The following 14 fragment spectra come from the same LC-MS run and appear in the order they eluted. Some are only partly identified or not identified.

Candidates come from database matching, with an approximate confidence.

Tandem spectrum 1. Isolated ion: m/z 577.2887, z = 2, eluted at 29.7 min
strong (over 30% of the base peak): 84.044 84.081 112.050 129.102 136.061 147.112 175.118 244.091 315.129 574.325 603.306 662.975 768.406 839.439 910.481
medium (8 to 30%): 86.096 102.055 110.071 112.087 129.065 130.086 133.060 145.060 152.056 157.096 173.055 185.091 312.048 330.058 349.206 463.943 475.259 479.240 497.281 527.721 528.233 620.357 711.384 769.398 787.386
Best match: DQAAGHVTQAR (prob. 99%)
Chemical formula: C46H76N18O17
Explained intensity: 34%
Cleavages seen: 7 of 10
Residues whose order the peaks leave open: D1-Q2, T8-A10
Marked peaks:
| m/z | ion |
|---|---|
| 175.12 | y1 |
| 475.26 | y4 |
| 574.33 | y5 |
| 711.38 | y6 |
| 768.41 | y7 |
| 839.44 | y8 |
| 910.48 | y9 |
| 244.09 | b2 |
| 315.13 | b3 |
| 84.04 | imm(Q-NH3) |
| 110.07 | imm(H) |
| 112.09 | imm(R-NH3) |

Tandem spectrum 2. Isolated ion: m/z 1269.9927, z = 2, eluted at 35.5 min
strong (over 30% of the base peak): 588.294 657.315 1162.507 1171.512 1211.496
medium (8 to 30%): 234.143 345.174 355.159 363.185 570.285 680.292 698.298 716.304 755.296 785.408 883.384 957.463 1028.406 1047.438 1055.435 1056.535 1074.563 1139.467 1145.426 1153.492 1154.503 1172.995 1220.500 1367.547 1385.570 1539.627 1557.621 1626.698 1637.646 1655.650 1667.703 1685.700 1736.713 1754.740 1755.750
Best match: EKAEEEGGS(+79.97)EEEVGDKS(+79.97)PQESK with an M+1 precursor (prob. 90%)
Chemical formula: C95H154N26O51P2
Explained intensity: 54%
Cleavages seen: 8 of 21
Protein: Neurofilament medium polypeptide (Nefm, P12839)
Residues whose order the peaks leave open: E1-E6, G7-E12, G14-D15, P18-Q19, S21-K22
Marked peaks:
| m/z | ion |
|---|---|
| 234.14 | y2 |
| 363.19 | y3 |
| 588.29 | y5 |
| 755.30 | y6 |
| 883.38 | y7 |
| 1055.44 | y9 |
| 1154.50 | y10 |
| 716.30 | b6 |
| 345.17 | y3-H2O |
| 570.29 | y5-H2O |
| 657.32 | y6-H3PO4 |
| 785.41 | y7-H3PO4 |
| 957.46 | y9-H3PO4 |
| 1056.54 | y10-H3PO4 |
| 698.30 | b6-H2O |
| 1028.41 | b10-H3PO4 |
| 1385.57 | b13-H3PO4 |
| 1557.62 | b15-H3PO4 |
| 1685.70 | b16-H3PO4 |
| 1220.50 | precursor-H3PO4++ |
| 355.16 | internal PQE |

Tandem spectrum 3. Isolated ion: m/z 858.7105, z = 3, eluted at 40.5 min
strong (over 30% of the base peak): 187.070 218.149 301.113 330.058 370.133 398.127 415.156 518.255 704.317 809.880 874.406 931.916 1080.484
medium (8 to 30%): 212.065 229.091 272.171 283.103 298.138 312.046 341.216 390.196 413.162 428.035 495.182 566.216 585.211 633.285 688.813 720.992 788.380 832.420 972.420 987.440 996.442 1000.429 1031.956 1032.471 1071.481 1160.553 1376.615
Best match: DANNPAEDGDAKTDQ(+0.98)AQKADGAGDAK (prob. 55%); DANNPAEDGDAKTDQAQ(+0.98)KADGAGDAK (prob. 40%)
The site of the modification is ambiguous.
Protein: Non-histone chromosomal protein HMG-17 (Hmgn2, P18437)
Marked peaks under the best match:
| m/z | ion |
|---|---|
| 218.15 | y2 |
| 390.20 | y4 |
| 518.26 | y6 |
| 633.29 | y7 |
| 704.32 | y8 |
| 832.42 | y9 |
| 1160.55 | y12 |
| 1376.62 | y14 |
| 688.81 | y14++ |
| 788.38 | y16++ |
| 874.41 | y18++ |
| 931.92 | y19++ |
| 996.44 | y20++ |
| 1031.96 | y21++ |
| 1080.48 | y22++ |
| 187.07 | b2 |
| 301.11 | b3 |
| 415.16 | b4 |
| 987.44 | y20-H2O++ |
| 1071.48 | y22-H2O++ |
| 283.10 | b3-H2O |
| 398.13 | b4-NH3 |
| 495.18 | b5-NH3 |
| 566.22 | b6-NH3 |
| 229.09 | internal NN |
| 298.14 | internal PAE |
| 413.16 | internal PAED |
| 585.21 | internal PAEDGD |

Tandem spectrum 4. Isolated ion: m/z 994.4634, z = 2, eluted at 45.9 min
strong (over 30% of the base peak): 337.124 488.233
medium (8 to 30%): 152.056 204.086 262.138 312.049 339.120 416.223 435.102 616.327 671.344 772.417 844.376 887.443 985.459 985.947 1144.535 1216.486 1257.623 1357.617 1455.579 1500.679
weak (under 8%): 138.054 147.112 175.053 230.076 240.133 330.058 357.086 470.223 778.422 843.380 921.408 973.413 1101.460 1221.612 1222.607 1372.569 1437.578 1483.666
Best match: NDEDQ(+0.98)KIEQDGVKPEDK (prob. 85%); N(+0.98)DEDQKIEQDGVKPEDK (prob. 10%)
The site of the modification is ambiguous.
Chemical formula: C81H130N22O36
Explained intensity: 50%
Cleavages seen: 10 of 16
Protein: Neuromodulin (Gap43, P07936)
Residues whose order the peaks leave open: N1-D2, E3-K6, G11-V12, P14-E15
Marked peaks under the best match:
| m/z | ion |
|---|---|
| 147.11 | y1 |
| 262.14 | y2 |
| 488.23 | y4 |
| 616.33 | y5 |
| 772.42 | y7 |
| 887.44 | y8 |
| 1144.54 | y10 |
| 1257.62 | y11 |
| 230.08 | b2 |
| 844.38 | b7 |
| 973.41 | b8 |
| 1101.46 | b9 |
| 1216.49 | b10 |
| 1372.57 | b12 |
| 1500.68 | b13 |
| 921.41 | b16++ |
| 470.22 | y4-H2O |
| 1483.67 | b13-NH3 |
| 985.46 | precursor-H2O++ |
| 985.95 | precursor-NH3++ |

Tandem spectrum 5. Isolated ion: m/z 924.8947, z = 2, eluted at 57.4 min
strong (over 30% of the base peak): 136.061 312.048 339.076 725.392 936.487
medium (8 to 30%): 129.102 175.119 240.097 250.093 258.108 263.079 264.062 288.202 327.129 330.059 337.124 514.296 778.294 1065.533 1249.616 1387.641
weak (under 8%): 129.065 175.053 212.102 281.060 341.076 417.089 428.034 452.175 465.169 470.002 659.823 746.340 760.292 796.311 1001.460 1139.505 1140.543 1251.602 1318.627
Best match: EQSSS(+79.97)PSEPNPNPELR with an M+1 precursor (prob. 98%)
Chemical formula: C72H115N22O33P
Explained intensity: 43%
Cleavages seen: 8 of 15
Protein: Cdc42 effector protein 1 (Cdc42ep1, A1A5P0)
Residues whose order the peaks leave open: E1-Q2, S3-S5, P6-S7, P9-N10, P11-N12, P13-E14
Marked peaks:
| m/z | ion |
|---|---|
| 175.12 | y1 |
| 288.20 | y2 |
| 514.30 | y4 |
| 725.39 | y6 |
| 936.49 | y8 |
| 1065.53 | y9 |
| 1249.62 | y11 |
| 258.11 | b2 |
| 1318.63 | y12-H3PO4 |
| 659.82 | y12-H3PO4++ |
| 240.10 | b2-H2O |
| 327.13 | b3-H2O |
| 212.10 | internal PN |

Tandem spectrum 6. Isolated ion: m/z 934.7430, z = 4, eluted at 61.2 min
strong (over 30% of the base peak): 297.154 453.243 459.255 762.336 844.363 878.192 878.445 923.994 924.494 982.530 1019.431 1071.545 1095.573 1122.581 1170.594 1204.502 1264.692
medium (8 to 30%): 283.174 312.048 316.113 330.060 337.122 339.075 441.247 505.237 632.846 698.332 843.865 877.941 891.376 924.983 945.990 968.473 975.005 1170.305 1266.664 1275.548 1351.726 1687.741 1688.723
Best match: VKPQAPGTGKPSQQSPAQTPAQQASPGKPVAQQPGSAK with an M+1 precursor (prob. 40%)
Marked peaks:
| m/z | ion |
|---|---|
| 459.26 | y5 |
| 982.53 | y10 |
| 1264.69 | y13 |
| 632.85 | y13++ |
| 1351.73 | y14 |
| 923.99 | y19++ |
| 1122.58 | y23++ |
| 441.25 | y5-H2O |
| 283.17 | internal GKP |
| 297.15 | internal PQA |
| 924.49 | y19++ iso1 |

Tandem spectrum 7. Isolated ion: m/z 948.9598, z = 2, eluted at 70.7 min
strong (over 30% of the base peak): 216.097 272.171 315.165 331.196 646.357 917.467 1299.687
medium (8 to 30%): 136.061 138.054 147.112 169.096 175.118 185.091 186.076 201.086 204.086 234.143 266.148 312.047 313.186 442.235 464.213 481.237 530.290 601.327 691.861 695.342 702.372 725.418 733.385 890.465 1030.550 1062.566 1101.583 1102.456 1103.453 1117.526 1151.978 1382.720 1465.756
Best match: TNVTT(+79.97)PTALSQTAAQPSK with an M+1 precursor (prob. 98%)
Chemical formula: C76H131N22O32P
Explained intensity: 55%
Cleavages seen: 12 of 17
Residues whose order the peaks leave open: T1-N2, T4-T5, P6-T7, S10-Q11, A14-Q15
Marked peaks:
| m/z | ion |
|---|---|
| 147.11 | y1 |
| 234.14 | y2 |
| 331.20 | y3 |
| 530.29 | y5 |
| 601.33 | y6 |
| 702.37 | y7 |
| 917.47 | y9 |
| 1030.55 | y10 |
| 1101.58 | y11 |
| 1299.69 | y13 |
| 216.10 | b2 |
| 315.17 | b3 |
| 313.19 | y3-H2O |
| 1382.72 | y14-H3PO4 |
| 691.86 | y14-H3PO4++ |
| 185.09 | internal PS |

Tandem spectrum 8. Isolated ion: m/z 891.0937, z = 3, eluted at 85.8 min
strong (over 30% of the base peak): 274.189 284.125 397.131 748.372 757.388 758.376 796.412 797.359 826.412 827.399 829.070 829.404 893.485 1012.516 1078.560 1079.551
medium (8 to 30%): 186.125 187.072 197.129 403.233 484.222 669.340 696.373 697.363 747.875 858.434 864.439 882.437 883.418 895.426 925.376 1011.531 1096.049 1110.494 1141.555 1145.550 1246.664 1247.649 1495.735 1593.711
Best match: GEPVGGQKEPVPAWEGKS(+79.97)PEQ(+0.98)EVR (prob. 90%)
Chemical formula: C113H176N31O42P
Explained intensity: 66%
Cleavages seen: 10 of 23
Residues whose order the peaks leave open: G1-E2, V4-E9, P10-V11, P12-A13, W14-E15, G16-K17, P19-Q21, V23-R24
Marked peaks:
| m/z | ion |
|---|---|
| 274.19 | y2 |
| 403.23 | y3 |
| 758.38 | y6 |
| 925.38 | y7 |
| 1110.49 | y9 |
| 1593.71 | y13 |
| 797.36 | y13++ |
| 895.43 | y15++ |
| 829.07 | y22+++ |
| 187.07 | b2 |
| 284.13 | b3 |
| 882.44 | b9 |
| 1078.56 | b11 |
| 1246.66 | b13 |
| 827.40 | y7-H3PO4 |
| 1012.52 | y9-H3PO4 |
| 1141.56 | y10-H3PO4 |
| 1495.74 | y13-H3PO4 |
| 748.37 | y13-H3PO4++ |
| 1096.05 | y20-H3PO4++ |
| 864.44 | b9-H2O |
| 858.43 | precursor-H3PO4+++ |
| 186.13 | internal GK |
| 197.13 | internal PV |
| 484.22 | internal PAWE |
| 669.34 | internal PAWEGK |
| 829.40 | y22+++ iso1 |

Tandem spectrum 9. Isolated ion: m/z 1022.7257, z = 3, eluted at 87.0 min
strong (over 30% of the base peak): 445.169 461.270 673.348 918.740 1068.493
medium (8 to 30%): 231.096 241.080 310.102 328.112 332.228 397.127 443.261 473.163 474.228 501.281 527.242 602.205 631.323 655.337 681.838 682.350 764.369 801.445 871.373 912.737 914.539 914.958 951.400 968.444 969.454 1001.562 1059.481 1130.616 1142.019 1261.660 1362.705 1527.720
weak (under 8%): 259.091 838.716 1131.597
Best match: EES(+79.97)YES(+79.97)S(+79.97)GEHESLTMESLKPDEGKK (prob. 55%); EES(+79.97)Y(+79.97)ES(+79.97)SGEHESLTMESLKPDEGKK (prob. 10%); EESY(+79.97)ES(+79.97)S(+79.97)GEHESLTMESLKPDEGKK (prob. 10%); EES(+79.97)Y(+79.97)ESS(+79.97)GEHESLTMESLKPDEGKK (prob. 5%)
The site of the modification is ambiguous.
Protein: Microtubule-associated protein 2 (Map2, P15146)
Marked peaks under the best match:
| m/z | ion |
|---|---|
| 332.23 | y3 |
| 461.27 | y4 |
| 673.35 | y6 |
| 801.45 | y7 |
| 914.54 | y8 |
| 1001.56 | y9 |
| 501.28 | y9++ |
| 1130.62 | y10 |
| 1261.66 | y11 |
| 631.32 | y11++ |
| 1362.71 | y12 |
| 681.84 | y12++ |
| 914.96 | y16++ |
| 259.09 | b2 |
| 443.26 | y4-H2O |
| 655.34 | y6-H2O |
| 241.08 | b2-H2O |
| 328.11 | b3-H3PO4 |
| 231.10 | a2 |
| 527.24 | internal PDEGK |

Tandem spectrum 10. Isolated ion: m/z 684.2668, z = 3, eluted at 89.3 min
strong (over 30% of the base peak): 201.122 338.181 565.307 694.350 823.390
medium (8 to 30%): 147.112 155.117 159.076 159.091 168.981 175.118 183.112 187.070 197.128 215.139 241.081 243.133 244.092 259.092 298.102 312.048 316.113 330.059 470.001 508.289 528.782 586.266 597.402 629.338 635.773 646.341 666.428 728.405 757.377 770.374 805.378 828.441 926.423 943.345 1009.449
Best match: DQWGS(+79.97)EEEGEEEGGIYR with an M+1 precursor (prob. 99%)
Chemical formula: C82H117N22O38P
Explained intensity: 56%
Cleavages seen: 8 of 16
Protein: CDC42 effector protein (Rho GTPase binding) 4 (Predicted), isoform CRA_a (Cdc42ep4, A0A8I5Y758)
Residues whose order the peaks leave open: D1-Q2, W3-E8, G9-E10, G14-I15
Marked peaks:
| m/z | ion |
|---|---|
| 175.12 | y1 |
| 338.18 | y2 |
| 508.29 | y4 |
| 565.31 | y5 |
| 694.35 | y6 |
| 823.39 | y7 |
| 1009.45 | y9 |
| 244.09 | b2 |
| 805.38 | y7-H2O |
| 943.35 | b8-H3PO4 |
| 159.08 | internal EG-CO |
| 187.07 | internal EG |
| 241.08 | internal EE-H2O |
| 259.09 | internal EE |
| 298.10 | internal EEG-H2O |
| 316.11 | internal EEG |
| 159.09 | imm(W) |

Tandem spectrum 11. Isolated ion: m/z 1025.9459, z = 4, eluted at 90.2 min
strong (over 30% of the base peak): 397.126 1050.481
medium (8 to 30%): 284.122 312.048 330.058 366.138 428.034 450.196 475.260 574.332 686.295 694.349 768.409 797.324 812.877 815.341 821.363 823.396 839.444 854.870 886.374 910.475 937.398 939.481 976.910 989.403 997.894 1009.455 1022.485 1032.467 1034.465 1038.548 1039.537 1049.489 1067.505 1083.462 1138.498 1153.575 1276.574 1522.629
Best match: QATAQSHTEIPEGTTAEEAGIGDT(+79.97)PNMEDQAAGHVTQAR with an M+1 precursor (prob. 70%); QATAQSHTEIPEGTT(+79.97)AEEAGIGDTPNMEDQAAGHVTQAR with an M+1 precursor (prob. 10%); QATAQSHTEIPEGT(+79.97)TAEEAGIGDTPNMEDQAAGHVTQAR with an M+1 precursor (prob. 10%)
The site of the modification is ambiguous.
Protein: Isoform Tau-D of Microtubule-associated protein tau (Mapt, P19332-4)
Marked peaks under the best match:
| m/z | ion |
|---|---|
| 475.26 | y4 |
| 574.33 | y5 |
| 768.41 | y7 |
| 839.44 | y8 |
| 910.48 | y9 |
| 1038.55 | y10 |
| 1153.58 | y11 |
| 812.88 | y15++ |
| 989.40 | y18++ |
| 1067.51 | b10 |
| 284.12 | b3-NH3 |
| 937.40 | b9-NH3 |
| 1049.49 | b10-H2O |
| 1050.48 | b10-NH3 |
| 1276.57 | b12-NH3 |
| 1522.63 | b29-H2O++ |

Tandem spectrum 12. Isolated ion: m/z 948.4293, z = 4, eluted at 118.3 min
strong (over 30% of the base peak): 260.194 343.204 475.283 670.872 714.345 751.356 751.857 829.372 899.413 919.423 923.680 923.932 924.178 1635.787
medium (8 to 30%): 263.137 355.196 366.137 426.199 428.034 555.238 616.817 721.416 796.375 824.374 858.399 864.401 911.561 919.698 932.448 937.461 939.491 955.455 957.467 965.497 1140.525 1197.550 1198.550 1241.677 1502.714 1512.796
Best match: VYYFNHITNASQWERPSGGSTVGGGS(+79.97)KN(+0.98)GQGEPAR with an M+1 precursor (prob. 90%)
Chemical formula: C160H238N49O57P
Explained intensity: 48%
Cleavages seen: 10 of 34
Protein: Peptidyl-prolyl cis-trans isomerase (Pin1, B0BNL2)
Residues whose order the peaks leave open: V1-Y2, F4-H6, T8-R15, P16-T21, V22-S26, G29-E32, P33-R35
Marked peaks:
| m/z | ion |
|---|---|
| 343.20 | y3 |
| 714.35 | y7 |
| 829.37 | y8 |
| 957.47 | y9 |
| 263.14 | b2 |
| 426.20 | b3 |
| 824.37 | b6 |
| 937.46 | b7 |
| 955.46 | b15++ |
| 1198.55 | b21++ |
| 1140.53 | y12-H3PO4 |
| 1197.55 | y13-H3PO4 |
| 919.42 | b7-H2O |
| 796.38 | a6 |
| 923.68 | precursor-H3PO4++++ |
| 923.93 | precursor-H3PO4++++ iso1 |
| 924.18 | precursor-H3PO4++++ iso2 |

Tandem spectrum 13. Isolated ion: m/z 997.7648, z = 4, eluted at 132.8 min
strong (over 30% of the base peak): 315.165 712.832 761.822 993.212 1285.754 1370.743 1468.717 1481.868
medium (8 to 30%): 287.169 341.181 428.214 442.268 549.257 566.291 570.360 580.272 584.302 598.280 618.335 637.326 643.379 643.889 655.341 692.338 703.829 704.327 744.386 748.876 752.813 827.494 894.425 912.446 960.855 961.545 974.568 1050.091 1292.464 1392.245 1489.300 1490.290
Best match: ATAAPTAASST(+79.97)PPPEGATTQPGVHNLPVPTLFGTVKPTPK with an M+1 precursor (prob. 50%); ATAAPTAASS(+79.97)TPPPEGATTQPGVHNLPVPTLFGTVKPTPK with an M+1 precursor (prob. 25%); ATAAPTAAS(+79.97)STPPPEGATTQPGVHNLPVPTLFGTVKPTPK with an M+1 precursor (prob. 5%)
The site of the modification is ambiguous.
Marked peaks under the best match:
| m/z | ion |
|---|---|
| 442.27 | y4 |
| 570.36 | y5 |
| 827.49 | y8 |
| 974.57 | y9 |
| 1285.75 | y12 |
| 643.38 | y12++ |
| 1481.87 | y14 |
| 1050.09 | y20++ |
| 1392.25 | y27++ |
| 960.86 | y28+++ |
| 1489.30 | y29++ |
| 993.21 | y29+++ |
| 315.17 | b4 |
| 584.30 | b7 |
| 655.34 | b8 |
| 566.29 | b7-H2O |
| 637.33 | b8-H2O |
| 912.45 | b11-H3PO4 |
| 287.17 | a4 |
| 341.18 | internal TAAP |
| 428.21 | internal TTQP |
| 618.34 | internal PGVHNL |

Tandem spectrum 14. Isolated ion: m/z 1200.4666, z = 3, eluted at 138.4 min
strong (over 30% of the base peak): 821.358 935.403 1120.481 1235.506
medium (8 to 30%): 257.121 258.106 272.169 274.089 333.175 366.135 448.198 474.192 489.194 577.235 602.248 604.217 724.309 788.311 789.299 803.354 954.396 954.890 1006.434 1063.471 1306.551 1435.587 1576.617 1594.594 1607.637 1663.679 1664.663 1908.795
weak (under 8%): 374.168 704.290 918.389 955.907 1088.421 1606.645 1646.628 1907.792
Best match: GQAYAT(+79.97)EWSDDESGNPFGGNEAN(+0.98)GGANPFEDDAK with an M+1 precursor (prob. 90%)
Chemical formula: C148H205N40O64P
Explained intensity: 78%
Cleavages seen: 16 of 33
Protein: Protein kinase C and casein kinase substrate in neurons protein 1 (Pacsin1, Q9Z0W5)
Residues whose order the peaks leave open: G1-A3, Y4-N15, P16-F17, G19-N20, D32-K34
Marked peaks:
| m/z | ion |
|---|---|
| 333.18 | y3 |
| 448.20 | y4 |
| 577.24 | y5 |
| 724.31 | y6 |
| 821.36 | y7 |
| 935.40 | y8 |
| 1006.43 | y9 |
| 1063.47 | y10 |
| 1120.48 | y11 |
| 1235.51 | y12 |
| 1306.55 | y13 |
| 1435.59 | y14 |
| 1606.65 | y16 |
| 1663.68 | y17 |
| 1907.79 | y19 |
| 954.40 | y19++ |
| 257.12 | b3 |
| 803.35 | y7-H2O |
| 918.39 | y8-NH3 |
| 1646.63 | y17-NH3 |
| 474.19 | b5-NH3 |
| 374.17 | internal PFE |
| 489.19 | internal PFED |
| 602.25 | internal PFGGNE |
| 604.22 | internal PFEDD |
| 954.89 | y19++ iso1 |
| 1607.64 | y16 iso1 |
| 1908.80 | y19 iso1 |

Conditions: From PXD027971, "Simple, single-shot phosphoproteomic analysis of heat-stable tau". The study covers Macaca mulatta and Rattus norvegicus. Proteolytic enzyme: trypsin. The mass spectrometer used for acquisition was Q Exactive.